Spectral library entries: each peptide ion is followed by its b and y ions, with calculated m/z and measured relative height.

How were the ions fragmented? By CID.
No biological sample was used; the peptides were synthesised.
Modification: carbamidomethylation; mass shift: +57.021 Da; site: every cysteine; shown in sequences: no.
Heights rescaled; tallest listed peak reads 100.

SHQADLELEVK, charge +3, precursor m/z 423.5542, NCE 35
147.113=13% y_1
177.082=1% b_3(2+)
188.116=1% y_3(2+)
225.098=4% b_2
244.658=20% y_4(2+)
246.181=10% y_2
270.114=12% b_5(2+)
309.179=9% y_5(2+)
326.656=42% b_6(2+)
353.157=10% b_3
365.721=29% y_6(2+)
375.224=27% y_3
391.177=61% b_7(2+)
424.194=1% b_4
447.719=16% b_8(2+)
488.308=100% y_4
512.241=13% b_9(2+)
522.782=6% y_9(2+)
539.221=22% b_5
561.775=18% b_10(2+)
591.312=1% y_10(2+)
617.350=40% y_5
652.305=13% b_6
730.435=6% y_6
781.348=8% b_7
845.461=1% y_7

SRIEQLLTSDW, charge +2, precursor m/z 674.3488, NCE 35
205.097=12% y_1
244.140=1% b_2
307.666=1% b_5(2+)
320.124=24% y_2
357.224=1% b_3
364.208=1% b_6(2+)
407.156=18% y_3
420.751=1% b_7(2+)
471.274=7% b_8(2+)
486.267=8% b_4
508.204=68% y_4
572.304=14% b_10(2+)
614.326=15% b_5
621.288=25% y_5
727.410=30% b_6
734.372=9% y_6
840.494=100% b_7
862.430=5% y_7
941.541=49% b_8
991.473=1% y_8
1028.573=22% b_9
1104.557=2% y_9
1143.600=31% b_10

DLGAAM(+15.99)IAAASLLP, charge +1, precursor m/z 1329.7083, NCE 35
500.308=1% y_5
571.345=1% y_6
642.382=1% y_7
688.333=1% b_7
755.466=1% y_8
759.371=1% b_8
830.408=1% b_9
901.445=4% b_10
902.502=1% y_9
973.539=1% y_10
988.477=3% b_11
1044.576=1% y_11
1101.561=16% b_12
1101.597=16% y_12
1214.645=100% b_13
1214.681=100% y_13

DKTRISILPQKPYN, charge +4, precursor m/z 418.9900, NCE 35
122.568=1% b_2(2+)
133.061=10% y_1
173.092=1% b_3(2+)
205.459=1% b_5(3+)
234.470=1% b_6(3+)
244.129=1% b_2
251.143=1% b_4(2+)
261.140=3% y_4(2+)
272.164=1% b_7(3+)
296.124=2% y_2
325.169=1% y_5(2+)
342.210=5% b_9(3+)
345.177=1% b_3
351.201=5% b_6(2+)
393.177=22% y_3
430.237=1% y_7(2+)
443.594=1% y_11(3+)
477.277=6% y_12(3+)
486.779=2% y_8(2+)
501.278=2% b_4
512.811=22% b_9(2+)
519.975=5% y_13(3+)
521.272=100% y_4
530.295=1% y_9(2+)
576.840=31% b_10(2+)
614.362=11% b_5
640.888=1% b_11(2+)
649.330=12% y_5
689.414=1% b_12(2+)
701.394=1% b_6
715.412=1% y_12(2+)
746.383=14% y_6
770.946=1% b_13(2+)
779.459=1% y_13(2+)
814.478=3% b_7
859.467=1% y_7
927.562=4% b_8
1024.615=1% b_9

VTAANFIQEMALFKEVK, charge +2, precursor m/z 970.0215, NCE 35
272.160=1% b_3
343.198=3% b_4
375.224=13% y_3
457.241=5% b_5
483.278=1% y_8(2+)
503.319=26% y_4
604.309=13% b_6
611.829=4% y_10(2+)
650.387=39% y_5
668.371=3% y_11(2+)
717.393=9% b_7
741.905=10% y_12(2+)
763.471=33% y_6
798.926=35% y_13(2+)
834.445=96% y_14(2+)
834.508=96% y_7
845.452=5% b_8
847.435=12% b_15(2+)
869.963=63% y_15(2+)
896.969=6% b_16(2+)
920.487=29% y_16(2+)
965.549=1% y_8
974.494=1% b_9
1094.591=52% y_9
1105.535=6% b_10
1176.572=11% b_11
1222.650=100% y_10
1289.656=13% b_12
1335.734=82% y_11
1436.724=12% b_13
1482.802=37% y_12
1564.819=1% b_14
1596.845=24% y_13
1667.883=6% y_14
1693.862=22% b_15
1738.920=4% y_15
1792.930=11% b_16

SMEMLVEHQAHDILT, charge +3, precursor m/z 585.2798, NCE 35
219.080=37% b_2
233.150=2% y_2
299.663=1% y_5(2+)
346.234=1% y_3
348.122=22% b_3
399.211=1% y_7(2+)
461.261=5% y_4
467.741=2% y_8(2+)
479.163=18% b_4
479.212=18% b_8(2+)
532.262=3% y_9(2+)
543.241=2% b_9(2+)
581.796=1% y_10(2+)
592.247=8% b_5
598.320=1% y_5
647.289=3% b_11(2+)
669.357=1% y_6
691.315=6% b_6
703.858=10% y_12(2+)
704.803=36% b_12(2+)
761.345=69% b_13(2+)
768.380=39% y_13(2+)
797.415=1% y_7
817.887=100% b_14(2+)
820.358=4% b_7
833.900=1% y_14(2+)
934.474=1% y_8
957.417=2% b_8
1063.517=1% y_9
1085.475=1% b_9
1156.513=1% b_10
1275.669=1% y_11
1408.598=1% b_12

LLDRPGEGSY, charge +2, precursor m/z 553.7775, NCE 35
182.081=18% y_1
227.175=22% b_2
269.113=8% y_2
298.182=1% b_5(2+)
326.135=9% y_3
342.202=10% b_3
383.180=2% y_7(2+)
391.214=1% b_7(2+)
419.725=1% b_8(2+)
440.693=6% y_8(2+)
455.177=3% y_4
463.241=43% b_9(2+)
497.235=7% y_9(2+)
498.303=50% b_4
512.199=1% y_5
595.356=1% b_5
609.251=44% y_6
652.378=4% b_6
765.353=15% y_7
781.420=31% b_7
838.442=13% b_8
880.380=100% y_8
925.474=34% b_9
993.464=5% y_9

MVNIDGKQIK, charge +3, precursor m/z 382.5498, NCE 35
147.113=2% y_1
231.116=9% b_2
260.197=1% y_2
287.190=47% y_5(2+)
344.703=2% y_6(2+)
345.159=2% b_3
388.255=1% y_3
401.245=2% y_7(2+)
443.726=2% b_8(2+)
458.243=100% b_4
458.267=100% y_8(2+)
500.268=1% b_9(2+)
507.801=61% y_9(2+)
516.350=5% y_4
573.270=11% b_5
573.372=11% y_5
688.399=2% y_6
758.387=1% b_7
801.483=1% y_7
886.445=1% b_8

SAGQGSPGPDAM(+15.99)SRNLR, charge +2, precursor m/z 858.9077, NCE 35
288.203=18% y_2
344.156=5% b_4
401.178=4% b_5
402.246=31% y_3
488.210=68% b_6
538.269=12% y_9(2+)
558.347=13% y_4
566.780=31% y_10(2+)
585.263=26% b_7
615.306=100% y_11(2+)
642.284=22% b_8
645.379=20% y_5
658.822=20% y_12(2+)
687.333=21% y_13(2+)
715.310=7% b_15(2+)
739.337=42% b_9
751.362=21% y_14(2+)
771.852=11% b_16(2+)
779.873=92% y_15(2+)
792.414=30% y_6
815.392=87% y_16(2+)
863.452=16% y_7
925.401=13% b_11
978.479=3% y_8
1075.531=10% y_9
1132.553=27% y_10
1159.468=3% b_13
1229.606=7% y_11
1315.570=14% b_14
1316.638=8% y_12
1373.659=2% y_13
1429.612=12% b_15
1542.697=28% b_16
1558.739=2% y_15

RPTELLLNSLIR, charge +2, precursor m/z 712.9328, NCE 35
254.161=9% b_2
288.203=6% y_2
355.209=3% b_3
358.227=3% y_6(2+)
401.287=6% y_3
412.255=4% b_7(2+)
469.277=9% b_8(2+)
471.311=7% y_8(2+)
484.251=26% b_4
488.319=12% y_4
512.793=24% b_9(2+)
569.335=9% b_10(2+)
586.356=9% y_10(2+)
597.336=15% b_5
602.362=14% y_5
625.877=11% b_11(2+)
634.882=17% y_11(2+)
710.420=1% b_6
715.446=6% y_6
823.504=28% b_7
828.530=35% y_7
937.547=36% b_8
941.614=61% y_8
1024.579=27% b_9
1070.657=24% y_9
1137.663=48% b_10
1171.704=25% y_10
1250.747=65% b_11
1268.757=100% y_11

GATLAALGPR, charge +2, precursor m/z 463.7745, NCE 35
175.119=1% y_1
230.114=4% b_3
257.161=1% y_5(2+)
272.172=20% y_2
329.193=100% y_3
343.198=6% b_4
349.221=1% y_7(2+)
399.745=18% y_8(2+)
414.235=13% b_5
435.264=1% y_9(2+)
442.277=18% y_4
485.272=11% b_6
513.314=26% y_5
584.352=30% y_6
598.356=74% b_7
655.377=17% b_8
697.436=6% y_7
752.430=1% b_9
798.483=1% y_8

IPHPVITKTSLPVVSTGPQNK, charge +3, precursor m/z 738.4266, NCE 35
211.144=1% b_2
223.132=1% b_4(2+)
261.156=4% y_2
272.148=1% y_5(2+)
322.672=2% y_6(2+)
329.208=2% b_6(2+)
348.203=15% b_3
366.188=2% y_7(2+)
389.214=2% y_3
415.722=3% y_8(2+)
445.256=2% b_4
465.256=1% y_9(2+)
486.267=17% y_4
494.303=3% b_9(2+)
513.783=54% y_10(2+)
537.819=8% b_10(2+)
543.289=25% y_5
544.324=10% b_5
570.325=8% y_11(2+)
594.361=59% b_11(2+)
613.841=8% y_12(2+)
642.887=9% b_12(2+)
644.336=20% y_6
657.408=13% b_6
664.364=7% y_13(2+)
692.422=17% b_13(2+)
728.412=23% y_14(2+)
731.368=33% y_7
741.956=2% b_14(2+)
758.456=17% b_7
778.936=6% y_15(2+)
785.472=12% b_15(2+)
830.437=36% y_8
835.996=17% b_16(2+)
864.506=8% b_17(2+)
885.012=19% y_17(2+)
886.551=8% b_8
913.033=2% b_18(2+)
929.505=17% y_9
933.538=100% y_18(2+)
977.062=10% b_19(2+)
987.599=5% b_9
1002.068=28% y_19(2+)
1026.558=100% y_10
1034.083=7% b_20(2+)
1050.594=4% y_20(2+)
1074.631=4% b_10
1139.642=2% y_11
1187.715=16% b_11
1226.674=5% y_12
1327.722=2% y_13
1383.836=1% b_13